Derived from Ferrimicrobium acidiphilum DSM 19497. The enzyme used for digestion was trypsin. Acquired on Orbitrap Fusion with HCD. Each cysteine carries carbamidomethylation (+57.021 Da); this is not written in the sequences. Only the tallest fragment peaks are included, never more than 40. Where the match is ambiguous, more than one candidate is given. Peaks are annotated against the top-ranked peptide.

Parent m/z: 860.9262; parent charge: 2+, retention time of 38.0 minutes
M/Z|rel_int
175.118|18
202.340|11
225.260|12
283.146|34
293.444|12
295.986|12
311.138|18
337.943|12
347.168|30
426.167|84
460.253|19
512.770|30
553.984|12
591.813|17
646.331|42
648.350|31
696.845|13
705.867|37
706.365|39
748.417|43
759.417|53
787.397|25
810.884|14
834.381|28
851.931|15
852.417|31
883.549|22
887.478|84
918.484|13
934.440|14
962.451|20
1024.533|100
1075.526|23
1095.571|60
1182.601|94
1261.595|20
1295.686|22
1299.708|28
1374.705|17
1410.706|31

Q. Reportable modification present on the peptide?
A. No, none.

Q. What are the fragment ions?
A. 175.118 -> y1 +R | 347.168 -> y3 +GD | 460.253 -> y4 +I | 646.331 -> y5 +W | 759.417 -> y6 +L | 887.478 -> y7 +Q | 1024.533 -> y8 +H | 512.770 -> y8 2+ | 1095.571 -> y9 +A | 1182.601 -> y10 +S | 591.813 -> y10 2+ | 1295.686 -> y11 +L | 648.350 -> y11 2+ | 1410.706 -> y12 +D | 705.867 -> y12 2+ | 787.397 -> y13 2+ +Y | 311.138 -> b2 +FY | 426.167 -> b3 +D | 834.381 -> b7 | 962.451 -> b8 +Q | 1075.526 -> b9 +L | 1261.595 -> b10 +W | 1374.705 -> b11 +I | 696.845 -> y12-H2O 2+ | 283.146 -> a2 | 934.440 -> a8 | 851.931 -> parent-H2O 2+ | 852.417 -> parent-NH3 2+ | 706.365 -> y12 2+ M+1

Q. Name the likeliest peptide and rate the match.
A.
* FYDLSAHQLWIGDR, probability 0.99

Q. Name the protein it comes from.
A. Phospho-2-dehydro-3-deoxyheptonate aldolase (aroH1, A0A0D8FY20), residues 256 to 269.

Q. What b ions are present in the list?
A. b2, b3, b7, b8, b9, b10 and b11.

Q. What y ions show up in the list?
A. y1, y3, y4, y5, y6, y7, y8, y9, y10, y11, y12 and y13.